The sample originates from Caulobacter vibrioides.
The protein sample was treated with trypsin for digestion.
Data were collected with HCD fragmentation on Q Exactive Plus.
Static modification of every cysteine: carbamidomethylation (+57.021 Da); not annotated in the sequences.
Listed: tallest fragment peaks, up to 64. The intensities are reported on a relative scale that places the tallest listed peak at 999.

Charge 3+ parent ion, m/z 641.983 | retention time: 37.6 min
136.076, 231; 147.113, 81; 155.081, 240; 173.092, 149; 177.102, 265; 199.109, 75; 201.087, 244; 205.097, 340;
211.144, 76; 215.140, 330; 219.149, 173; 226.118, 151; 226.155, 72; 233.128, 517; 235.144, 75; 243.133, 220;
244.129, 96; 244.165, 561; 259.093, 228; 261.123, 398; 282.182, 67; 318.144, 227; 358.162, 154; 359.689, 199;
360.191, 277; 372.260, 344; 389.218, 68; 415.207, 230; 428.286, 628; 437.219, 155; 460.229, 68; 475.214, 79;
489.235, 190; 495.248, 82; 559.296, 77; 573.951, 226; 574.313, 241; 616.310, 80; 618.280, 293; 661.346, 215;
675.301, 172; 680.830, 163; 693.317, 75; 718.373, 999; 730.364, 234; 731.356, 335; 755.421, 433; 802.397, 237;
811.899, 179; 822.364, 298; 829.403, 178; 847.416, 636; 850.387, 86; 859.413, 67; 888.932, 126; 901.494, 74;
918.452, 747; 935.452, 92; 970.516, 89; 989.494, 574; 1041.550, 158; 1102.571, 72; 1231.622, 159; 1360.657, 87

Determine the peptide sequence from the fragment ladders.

Precursor at m/z 641.983 and 3+, hence neutral mass 1922.927 Da.

y-ion ladder, read starting at the C-terminus, from H2O plus a proton (19.018):
y1 147.113: +128.095 = K
y2 244.165: +97.052 = P
y3 372.260: +128.095 = K
y5 574.313: +202.053 = a mass that would fit D + S
y6 661.346: +87.033 = S
y7 718.373: +57.027 = G
y8 847.416: +129.043 = E
y9 918.452: +71.036 = A
y10 989.494: +71.042 = A
y11 1102.571: +113.077 = L/I
y12 1231.622: +129.051 = E
y13 1360.657: +129.035 = E
Difference between MH+ and the last y ion: 563.28 = an unresolved gap

Starting from a proton (1.007), the b series reads from the N-terminus:
b2 205.097: +204.090 = a mass that would fit F + G
b? 693.317: +488.220 = an unresolved gap
b? 822.364: +129.047 = E
b? 935.452: +113.088 = L/I

Across the two ladders, b 205.097 to the complement of y 1360.657: 359.19 = an unresolved gap

That gives <204.090><359.19>EELAAEGS<202.053>KPK; these steps do not settle the rest. L is written for L/I.

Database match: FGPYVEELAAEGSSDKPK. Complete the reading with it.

FG weighs 204.090, for the gap of 204.090.
PYV weighs 359.185, for the gap of 359.19.
SD weighs 202.059, for the gap of 202.053.
Whole peptide: calculated 1922.926 Da, measured 1922.927.

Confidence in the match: 0.99
Fragment annotation:
  136.076 immonium Y
  147.113 y1+
  155.081 GP internal
  173.092 AE-CO internal
  177.102 a2+
  201.087 AE internal
  205.097 b2+
  215.140 EL-CO internal
  226.155 y2-H2O+
  233.128 PY-CO internal
  235.144 y4-H2O++
  243.133 EL internal
  244.129 DK internal
  244.165 y2+
  259.093 EE internal
  261.123 PY internal
  318.144 GPY internal
  358.162 VEE internal
  359.689 y7++
  360.191 PYV internal
  372.260 y3+
  415.207 y8-H2O++
  489.235 PYVE internal
  495.248 y10++
  573.951 y16+++
  574.313 y5+
  616.310 y12++
  618.280 PYVEE internal
  661.346 y6+
  680.830 y13++
  693.317 b6+
  718.373 y7+
  730.364 y14++
  731.356 PYVEEL internal
  811.899 y15++
  822.364 b7+
  829.403 y8-H2O+
  847.416 y8+
  888.932 y17++
  918.452 y9+
  935.452 b8+
  989.494 y10+
  1102.571 y11+
  1231.622 y12+
  1360.657 y13+